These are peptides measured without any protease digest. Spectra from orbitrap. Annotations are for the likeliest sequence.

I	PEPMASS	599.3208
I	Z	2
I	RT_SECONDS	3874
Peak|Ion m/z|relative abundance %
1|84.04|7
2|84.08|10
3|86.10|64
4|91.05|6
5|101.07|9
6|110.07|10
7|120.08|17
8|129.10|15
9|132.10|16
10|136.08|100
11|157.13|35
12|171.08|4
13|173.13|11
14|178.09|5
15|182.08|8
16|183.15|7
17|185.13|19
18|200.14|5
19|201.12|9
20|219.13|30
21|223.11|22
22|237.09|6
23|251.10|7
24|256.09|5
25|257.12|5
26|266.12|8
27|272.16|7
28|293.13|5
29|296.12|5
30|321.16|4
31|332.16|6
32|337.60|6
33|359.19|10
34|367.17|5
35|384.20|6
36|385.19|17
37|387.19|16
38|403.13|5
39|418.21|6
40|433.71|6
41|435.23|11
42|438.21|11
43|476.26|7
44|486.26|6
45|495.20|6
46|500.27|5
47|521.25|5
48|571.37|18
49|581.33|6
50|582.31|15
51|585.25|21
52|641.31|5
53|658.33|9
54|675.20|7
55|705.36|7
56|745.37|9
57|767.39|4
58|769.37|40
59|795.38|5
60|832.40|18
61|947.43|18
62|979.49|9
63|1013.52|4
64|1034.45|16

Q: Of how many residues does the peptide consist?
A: Peptide length = 11 residues.

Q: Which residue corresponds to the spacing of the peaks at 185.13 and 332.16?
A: The distance between the peaks is 147.03, which fits the residue mass of methionine (M) with oxidation, 147.04.

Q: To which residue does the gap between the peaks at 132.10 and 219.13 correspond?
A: The distance between the peaks is 87.03, which fits the residue mass of serine (S), 87.03.

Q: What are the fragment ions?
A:
| m/z | ion |
|---|---|
| 84.04 | imm. Q-NH3 |
| 86.10 | imm. L/I |
| 101.07 | imm. Q |
| 110.07 | imm. H |
| 132.10 | y1+ |
| 157.13 | a2+ |
| 185.13 | b2+ |
| 201.12 | y2-H2O+ |
| 219.13 | y2+ |
| 321.16 | b6++ |
| 332.16 | b3+ |
| 367.17 | int. THQ |
| 385.19 | b7++ |
| 433.71 | b8++ |
| 438.21 | int. ATHQ |
| 641.31 | b6+ |
| 769.37 | b7+ |
| 979.49 | b9+ |
| 1013.52 | y9+ |

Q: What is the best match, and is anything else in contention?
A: ALM(ox)ATHQPLSL (almost certain, 99%)

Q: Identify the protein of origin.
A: Forkhead box protein D3 (FOXD3, Q9UJU5), residues 427 to 437.